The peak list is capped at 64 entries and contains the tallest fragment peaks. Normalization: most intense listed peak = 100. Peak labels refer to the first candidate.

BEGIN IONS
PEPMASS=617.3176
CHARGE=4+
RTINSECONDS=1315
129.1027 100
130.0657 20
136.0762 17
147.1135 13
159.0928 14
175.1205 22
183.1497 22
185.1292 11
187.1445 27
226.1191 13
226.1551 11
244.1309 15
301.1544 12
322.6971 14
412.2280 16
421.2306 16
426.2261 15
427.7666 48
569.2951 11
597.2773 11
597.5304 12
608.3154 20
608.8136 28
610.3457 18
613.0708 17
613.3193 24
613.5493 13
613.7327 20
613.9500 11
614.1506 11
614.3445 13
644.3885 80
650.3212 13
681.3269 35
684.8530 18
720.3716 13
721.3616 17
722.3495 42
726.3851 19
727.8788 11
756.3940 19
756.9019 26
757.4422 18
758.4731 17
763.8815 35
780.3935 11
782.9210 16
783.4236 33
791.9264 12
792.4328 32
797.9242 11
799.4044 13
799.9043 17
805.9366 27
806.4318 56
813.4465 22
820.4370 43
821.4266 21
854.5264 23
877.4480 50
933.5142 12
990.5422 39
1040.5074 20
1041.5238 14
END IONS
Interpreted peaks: 147.1135 = y1, 681.3269 = y7, 780.3935 = y8, 877.4480 = y9, 1040.5074 = y10, 684.8530 = y13++, 720.3716 = y14++, 763.8815 = y15++, 799.4044 = y16++, 129.1027 = y1-H2O, 813.4465 = y9-CH4SO, 569.2951 = b5-NH3, 426.2261 = b7-H2O++, 136.0762 = imm(Y), 159.0928 = imm(W), 799.9043 = y16++ isotope
Peptide: QLKESPWASAAEKYPVGSM[Oxidation]VSGK (probable)
Elemental formula: C109H172N28O35S
Calculated mass: 2465.2261 Da
Mass error: +6.2 ppm
Matched intensity: 28%
Bonds covered: 9 of 22
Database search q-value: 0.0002
Protein's organism: Acididesulfobacillus acetoxydans
Measured neutral mass: 2465.241 Da
Residues the ladder does not order: Q1-W7, A11-K13, G17-G22
Probable co-eluting peptide: DKGIGQVVFDR (2+, m/z 617.33): 175.1205 = y1, 244.1309 = b2, 301.1544 = b3, 820.4370 = y7, 933.5142 = y8, 990.5422 = y9

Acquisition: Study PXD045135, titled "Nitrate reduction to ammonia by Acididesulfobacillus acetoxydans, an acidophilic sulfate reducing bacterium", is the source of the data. The specimen is from Acididesulfobacillus acetoxydans. Conditions of this sample: strain: DSM 29876; material: cells; medium: anoxic basal medium with glycerol and yeast extract; time: mid-exponential phase; treatment: sulfate as electron acceptor (20 mM sulfate). Peptides were produced with trypsin as the protease. Measured on Orbitrap Exploris 480 (HCD).